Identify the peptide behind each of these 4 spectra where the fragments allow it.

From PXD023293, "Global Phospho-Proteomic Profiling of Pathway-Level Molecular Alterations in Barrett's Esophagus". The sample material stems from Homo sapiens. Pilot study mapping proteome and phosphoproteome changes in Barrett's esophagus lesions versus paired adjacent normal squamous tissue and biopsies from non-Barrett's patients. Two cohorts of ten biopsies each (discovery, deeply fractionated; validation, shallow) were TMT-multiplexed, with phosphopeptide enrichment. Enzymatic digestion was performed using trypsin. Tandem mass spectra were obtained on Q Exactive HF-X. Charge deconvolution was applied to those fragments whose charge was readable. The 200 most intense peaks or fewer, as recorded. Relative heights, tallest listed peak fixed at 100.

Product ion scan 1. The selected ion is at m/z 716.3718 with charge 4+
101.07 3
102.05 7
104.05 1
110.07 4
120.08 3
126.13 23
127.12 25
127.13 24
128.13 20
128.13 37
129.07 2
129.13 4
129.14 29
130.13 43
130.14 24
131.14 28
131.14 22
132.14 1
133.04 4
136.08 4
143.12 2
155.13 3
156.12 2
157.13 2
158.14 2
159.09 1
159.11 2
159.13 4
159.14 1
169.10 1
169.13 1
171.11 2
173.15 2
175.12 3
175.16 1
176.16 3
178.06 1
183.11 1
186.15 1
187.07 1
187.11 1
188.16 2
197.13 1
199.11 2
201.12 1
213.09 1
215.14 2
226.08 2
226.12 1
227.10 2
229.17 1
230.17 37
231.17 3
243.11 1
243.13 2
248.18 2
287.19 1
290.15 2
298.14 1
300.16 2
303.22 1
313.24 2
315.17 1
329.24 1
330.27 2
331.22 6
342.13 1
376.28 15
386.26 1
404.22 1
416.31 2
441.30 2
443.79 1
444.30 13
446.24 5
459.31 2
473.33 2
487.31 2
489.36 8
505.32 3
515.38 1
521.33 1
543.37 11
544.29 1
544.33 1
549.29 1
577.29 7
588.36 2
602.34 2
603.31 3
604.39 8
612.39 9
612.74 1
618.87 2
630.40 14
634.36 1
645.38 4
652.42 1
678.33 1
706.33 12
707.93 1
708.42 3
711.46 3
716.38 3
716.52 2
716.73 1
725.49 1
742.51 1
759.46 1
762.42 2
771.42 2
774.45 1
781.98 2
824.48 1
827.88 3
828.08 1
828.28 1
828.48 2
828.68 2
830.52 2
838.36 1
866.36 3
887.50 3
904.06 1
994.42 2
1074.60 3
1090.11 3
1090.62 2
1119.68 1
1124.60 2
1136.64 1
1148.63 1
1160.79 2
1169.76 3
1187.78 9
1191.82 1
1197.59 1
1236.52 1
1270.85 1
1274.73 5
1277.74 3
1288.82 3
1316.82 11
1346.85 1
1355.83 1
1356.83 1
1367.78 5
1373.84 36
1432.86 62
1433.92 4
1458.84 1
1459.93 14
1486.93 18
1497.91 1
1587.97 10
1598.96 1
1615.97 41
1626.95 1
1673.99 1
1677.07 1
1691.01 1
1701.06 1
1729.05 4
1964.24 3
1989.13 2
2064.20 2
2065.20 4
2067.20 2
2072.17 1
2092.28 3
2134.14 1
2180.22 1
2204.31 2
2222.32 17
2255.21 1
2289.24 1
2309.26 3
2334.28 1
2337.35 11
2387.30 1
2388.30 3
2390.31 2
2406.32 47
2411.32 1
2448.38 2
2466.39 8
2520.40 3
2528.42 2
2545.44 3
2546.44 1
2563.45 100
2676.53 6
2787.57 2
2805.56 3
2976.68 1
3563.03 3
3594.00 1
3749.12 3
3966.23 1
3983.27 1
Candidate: (+229.16)-SEMEC(+57.02)QNQEYK(+229.16)M(+15.99)LLDIK(+229.16)
Estimated confidence: 0.90
Molecular formula: C114[13C]12H207N26[15N]3O39S3 | Taxon: Homo sapiens
Interpreted peaks: immonium Q = 101.07, immonium E = 102.05, immonium M = 104.05, reporter = 126.13, reporter = 127.12, reporter = 127.13, reporter = 128.13, reporter = 128.13, reporter = 129.13, reporter = 129.14, reporter = 130.13, reporter = 130.14, reporter = 131.14, reporter = 131.14, reporter iso1 = 132.14, immonium C(cam) = 133.04, immonium Y = 136.08, intact tag = 230.17, intact tag iso1 = 231.17, y1 = 376.28, b2 = 446.24, y2 = 489.36, a3 = 549.29, b3 = 577.29, y3 = 604.39, a4 = 678.33, b4 = 706.33, a5 = 838.36, b5 = 866.36, b6 = 994.42, b8 = 1236.52, y7-CH4SO = 1270.85, y8 = 1497.91, y9 = 1626.95, y10-CH4SO = 1691.01

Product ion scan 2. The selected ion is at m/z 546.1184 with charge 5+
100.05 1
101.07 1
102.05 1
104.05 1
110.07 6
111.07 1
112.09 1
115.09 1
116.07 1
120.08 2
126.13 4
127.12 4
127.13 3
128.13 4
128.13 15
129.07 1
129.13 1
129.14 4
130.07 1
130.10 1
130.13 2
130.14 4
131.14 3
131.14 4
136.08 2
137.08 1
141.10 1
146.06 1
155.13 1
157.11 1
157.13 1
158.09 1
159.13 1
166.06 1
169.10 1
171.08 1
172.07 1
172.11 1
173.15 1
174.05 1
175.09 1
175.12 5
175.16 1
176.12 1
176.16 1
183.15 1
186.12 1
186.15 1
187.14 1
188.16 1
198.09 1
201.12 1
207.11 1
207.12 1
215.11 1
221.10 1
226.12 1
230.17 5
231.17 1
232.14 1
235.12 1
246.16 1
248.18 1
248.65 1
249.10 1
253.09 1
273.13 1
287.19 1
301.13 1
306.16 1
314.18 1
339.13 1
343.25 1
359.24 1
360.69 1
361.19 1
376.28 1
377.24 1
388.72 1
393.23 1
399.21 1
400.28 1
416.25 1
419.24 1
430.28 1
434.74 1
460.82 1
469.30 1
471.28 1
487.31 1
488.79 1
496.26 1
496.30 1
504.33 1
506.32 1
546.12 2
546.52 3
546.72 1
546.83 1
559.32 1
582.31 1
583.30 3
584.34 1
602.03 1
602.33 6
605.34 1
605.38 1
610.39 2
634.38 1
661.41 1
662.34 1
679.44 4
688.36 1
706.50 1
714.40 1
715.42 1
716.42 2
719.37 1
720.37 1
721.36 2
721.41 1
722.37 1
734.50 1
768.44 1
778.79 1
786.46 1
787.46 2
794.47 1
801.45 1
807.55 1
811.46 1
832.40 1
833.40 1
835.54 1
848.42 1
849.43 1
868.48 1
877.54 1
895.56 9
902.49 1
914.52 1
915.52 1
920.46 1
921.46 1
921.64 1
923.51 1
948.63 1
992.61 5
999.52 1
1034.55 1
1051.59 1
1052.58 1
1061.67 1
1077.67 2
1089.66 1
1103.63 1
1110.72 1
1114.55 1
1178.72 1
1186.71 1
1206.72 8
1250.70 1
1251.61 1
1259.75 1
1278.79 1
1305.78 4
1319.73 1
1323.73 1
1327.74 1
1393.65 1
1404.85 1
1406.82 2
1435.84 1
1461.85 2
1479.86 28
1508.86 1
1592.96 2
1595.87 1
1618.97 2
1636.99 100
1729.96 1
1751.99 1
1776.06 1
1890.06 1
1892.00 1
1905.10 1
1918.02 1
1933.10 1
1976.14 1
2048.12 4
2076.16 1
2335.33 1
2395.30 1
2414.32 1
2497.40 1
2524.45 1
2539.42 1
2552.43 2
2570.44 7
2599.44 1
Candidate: (+229.16)-YLQSVRPLMK(+229.16)EEDFK(+229.16)R
Estimated confidence: 0.60
Interpreted peaks: immonium Q = 101.07, immonium E = 102.05, immonium M = 104.05, immonium R-NH3 = 112.09, immonium F = 120.08, reporter = 126.13, reporter = 127.12, reporter = 127.13, reporter = 128.13, reporter = 128.13, reporter = 129.13, reporter = 129.14, reporter = 130.13, reporter = 130.14, reporter = 131.14, reporter = 131.14, immonium Y = 136.08, immonium Y iso1 = 137.08, y1-H2O = 157.11, y1-NH3 = 158.09, y1 = 175.12, y1 iso1 = 176.12, intact tag = 230.17, intact tag iso1 = 231.17, b1 = 393.23, b6²⁺ = 488.79, b2 = 506.32, p⁵⁺ = 546.12, y10³⁺ = 584.34, b11³⁺ = 602.03, b3 = 634.38, y3 = 679.44, b4 = 721.41, y15³⁺ = 778.79, y4 = 794.47, y5 = 923.51, y6-H2O = 1034.55, y6 = 1052.58, b8 = 1186.71, y11-NH3 = 1890.06, a12 = 1905.10, b12 = 1933.10, b13 = 2048.12, y13-NH3 = 2076.16, a15 = 2524.45, b15 = 2552.43

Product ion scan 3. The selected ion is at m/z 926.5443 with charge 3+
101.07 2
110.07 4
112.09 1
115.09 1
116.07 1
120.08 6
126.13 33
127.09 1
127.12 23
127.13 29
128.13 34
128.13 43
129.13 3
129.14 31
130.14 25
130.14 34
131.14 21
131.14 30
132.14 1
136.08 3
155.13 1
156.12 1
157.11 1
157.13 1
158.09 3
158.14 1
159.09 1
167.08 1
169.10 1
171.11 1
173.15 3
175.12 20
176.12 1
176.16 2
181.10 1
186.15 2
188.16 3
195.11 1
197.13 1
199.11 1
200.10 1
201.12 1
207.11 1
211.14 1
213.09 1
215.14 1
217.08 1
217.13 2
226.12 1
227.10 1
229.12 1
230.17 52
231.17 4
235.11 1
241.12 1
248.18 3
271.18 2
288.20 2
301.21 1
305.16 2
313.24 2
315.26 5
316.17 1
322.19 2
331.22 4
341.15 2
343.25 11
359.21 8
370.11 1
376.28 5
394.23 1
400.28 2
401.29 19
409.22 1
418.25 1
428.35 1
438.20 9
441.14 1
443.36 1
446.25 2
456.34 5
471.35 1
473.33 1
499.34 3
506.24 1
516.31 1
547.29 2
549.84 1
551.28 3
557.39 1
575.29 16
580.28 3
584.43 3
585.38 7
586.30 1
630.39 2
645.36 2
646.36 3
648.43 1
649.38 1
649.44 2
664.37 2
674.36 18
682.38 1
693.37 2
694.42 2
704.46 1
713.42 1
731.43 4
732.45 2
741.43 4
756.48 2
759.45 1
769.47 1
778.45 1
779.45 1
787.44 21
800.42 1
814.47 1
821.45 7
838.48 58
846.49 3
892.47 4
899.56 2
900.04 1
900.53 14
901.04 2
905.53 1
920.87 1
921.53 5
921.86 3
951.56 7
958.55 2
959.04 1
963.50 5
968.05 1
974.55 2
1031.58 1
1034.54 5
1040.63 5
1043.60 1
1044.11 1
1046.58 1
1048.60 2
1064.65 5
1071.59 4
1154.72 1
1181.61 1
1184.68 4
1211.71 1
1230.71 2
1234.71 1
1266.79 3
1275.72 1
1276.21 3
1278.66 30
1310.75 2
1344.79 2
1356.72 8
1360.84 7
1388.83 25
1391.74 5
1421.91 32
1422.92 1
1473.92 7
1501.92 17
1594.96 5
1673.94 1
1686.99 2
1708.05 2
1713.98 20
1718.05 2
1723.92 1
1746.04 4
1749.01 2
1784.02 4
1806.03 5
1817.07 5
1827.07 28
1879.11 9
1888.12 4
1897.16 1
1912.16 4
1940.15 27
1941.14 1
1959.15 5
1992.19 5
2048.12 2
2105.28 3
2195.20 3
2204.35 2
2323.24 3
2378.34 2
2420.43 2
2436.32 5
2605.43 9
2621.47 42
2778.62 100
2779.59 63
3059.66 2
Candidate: (+229.16)-ESEVLIGNLGDK(+229.16)LIPPQDILR
Estimated confidence: 0.99
Molecular formula: C119[13C]8H215N29[15N]2O37 | Taxon: Homo sapiens
Interpreted peaks: immonium Q = 101.07, immonium R-NH3 = 112.09, reporter = 126.13, reporter = 127.12, reporter = 127.13, reporter = 128.13, reporter = 128.13, reporter = 129.13, reporter = 129.14, reporter = 130.14, reporter = 130.14, reporter = 131.14, reporter = 131.14, reporter iso1 = 132.14, y1-H2O = 157.11, y1-NH3 = 158.09, y1 = 175.12, y1 iso1 = 176.12, intact tag = 230.17, intact tag iso1 = 231.17, y2-NH3 = 271.18, y2 = 288.20, a1 = 331.22, int. PQD = 341.15, b1 = 359.21, y3 = 401.29, a2 = 418.25, int. PPQD = 438.20, b2 = 446.25, y4 = 516.31, a3 = 547.29, int. PPQDI = 551.28, b3 = 575.29, int. K(+229.16)LI = 584.43, a4 = 646.36, int. PPQDIL = 664.37, b4 = 674.36, y6 = 741.43, a5 = 759.45, b5 = 787.44, y7-NH3 = 821.45, y7 = 838.48, b6 = 900.53, p-NH3³⁺ = 920.87, y8 = 951.56, a8 = 1043.60, y9 = 1064.65, b8 = 1071.59, b9 = 1184.68, b11 = 1356.72, y10 = 1421.91, y10 iso1 = 1422.92, b12 = 1713.98, b13 = 1827.07, a14 = 1912.16, b14 = 1940.15, b14 iso1 = 1941.14

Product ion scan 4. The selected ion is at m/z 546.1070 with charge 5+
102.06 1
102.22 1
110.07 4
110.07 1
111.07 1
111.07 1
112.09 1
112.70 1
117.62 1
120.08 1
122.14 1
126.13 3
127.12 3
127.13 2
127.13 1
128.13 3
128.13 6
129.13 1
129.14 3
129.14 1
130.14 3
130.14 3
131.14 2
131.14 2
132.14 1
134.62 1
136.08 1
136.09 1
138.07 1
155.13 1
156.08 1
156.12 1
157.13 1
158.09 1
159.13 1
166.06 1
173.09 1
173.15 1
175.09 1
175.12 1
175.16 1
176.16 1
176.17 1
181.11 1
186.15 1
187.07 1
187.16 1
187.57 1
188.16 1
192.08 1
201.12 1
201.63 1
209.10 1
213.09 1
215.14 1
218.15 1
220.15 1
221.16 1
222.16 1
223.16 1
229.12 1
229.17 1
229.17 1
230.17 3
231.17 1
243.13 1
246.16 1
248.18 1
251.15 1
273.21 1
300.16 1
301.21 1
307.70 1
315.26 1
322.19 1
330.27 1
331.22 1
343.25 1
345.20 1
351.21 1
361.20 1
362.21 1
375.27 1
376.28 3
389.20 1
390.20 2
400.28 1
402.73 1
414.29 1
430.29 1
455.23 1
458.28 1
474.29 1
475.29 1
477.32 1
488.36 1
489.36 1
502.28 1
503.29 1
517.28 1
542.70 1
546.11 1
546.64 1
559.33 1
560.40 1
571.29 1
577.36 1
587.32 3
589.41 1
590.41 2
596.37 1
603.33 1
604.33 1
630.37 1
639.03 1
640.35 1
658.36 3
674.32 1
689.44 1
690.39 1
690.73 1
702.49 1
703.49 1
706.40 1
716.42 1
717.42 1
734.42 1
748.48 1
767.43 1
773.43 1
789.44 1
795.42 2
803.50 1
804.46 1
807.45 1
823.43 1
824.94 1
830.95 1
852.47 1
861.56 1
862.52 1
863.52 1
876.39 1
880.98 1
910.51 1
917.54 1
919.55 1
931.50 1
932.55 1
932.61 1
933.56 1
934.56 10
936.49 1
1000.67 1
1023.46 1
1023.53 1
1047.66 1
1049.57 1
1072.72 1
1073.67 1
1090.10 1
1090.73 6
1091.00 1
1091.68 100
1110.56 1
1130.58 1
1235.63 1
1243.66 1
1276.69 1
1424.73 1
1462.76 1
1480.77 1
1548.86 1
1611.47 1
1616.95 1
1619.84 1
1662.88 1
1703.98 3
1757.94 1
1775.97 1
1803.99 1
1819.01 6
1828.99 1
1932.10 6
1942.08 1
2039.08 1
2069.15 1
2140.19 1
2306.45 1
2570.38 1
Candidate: (+229.16)-DLEAHIDSANK(+229.16)NRDEAIK(+229.16)
Estimated confidence: 0.90
Molecular formula: C108[13C]12H199N30[15N]3O38 | Taxon: Homo sapiens
Interpreted peaks: immonium E = 102.06, immonium H = 110.07, immonium H iso1 = 111.07, immonium R-NH3 = 112.09, reporter = 126.13, reporter = 127.12, reporter = 127.13, reporter = 127.13, reporter = 128.13, reporter = 128.13, reporter = 129.13, reporter = 129.14, reporter = 129.14, reporter = 130.14, reporter = 130.14, reporter = 131.14, reporter = 131.14, reporter iso1 = 132.14, intact tag = 230.17, intact tag iso1 = 231.17, b1 = 345.20, y1 = 376.28, a2 = 430.29, b2 = 458.28, y2 = 489.36, p-NH3⁵⁺ = 542.70, p⁵⁺ = 546.11, a3 = 559.33, y3 = 560.40, b3 = 587.32, a4 = 630.37, b4-H2O = 640.35, b4 = 658.36, y4 = 689.44, y14³⁺ = 690.39, y14³⁺ iso1 = 690.73, a5 = 767.43, b5 = 795.42, y5 = 804.46, b7 = 1023.53, b8 = 1110.56, y10 = 1616.95, y11 = 1703.98, y12 = 1819.01, y13 = 1932.10, y14 = 2069.15, y15 = 2140.19